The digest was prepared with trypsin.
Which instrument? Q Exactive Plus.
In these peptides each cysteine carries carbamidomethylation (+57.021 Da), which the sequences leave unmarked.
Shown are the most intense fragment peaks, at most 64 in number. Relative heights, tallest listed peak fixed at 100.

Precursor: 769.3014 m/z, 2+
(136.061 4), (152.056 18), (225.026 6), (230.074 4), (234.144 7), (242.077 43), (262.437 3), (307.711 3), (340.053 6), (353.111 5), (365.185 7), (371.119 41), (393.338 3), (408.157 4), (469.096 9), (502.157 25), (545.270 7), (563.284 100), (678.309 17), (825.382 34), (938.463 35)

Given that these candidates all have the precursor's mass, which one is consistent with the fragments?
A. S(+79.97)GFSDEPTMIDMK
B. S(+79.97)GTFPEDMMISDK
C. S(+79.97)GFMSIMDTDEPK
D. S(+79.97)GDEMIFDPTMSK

Choose D, S(+79.97)GDEMIFDPTMSK. A count of matched b and y ions gives 1 for A, 1 for B, 1 for C and 9 for D.

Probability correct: 99%
Ions assigned: y2 +SK 234.144; y3 +M 365.185; y5 +PT 563.284; y6 +D 678.309; y7 +F 825.382; y8 +I 938.463; b2 +S(+79.97)G 225.026; b3 +D 340.053; b4 +E 469.096; y5-H2O 545.270; b3-H3PO4 242.077; b4-H3PO4 371.119; b5-H3PO4 502.157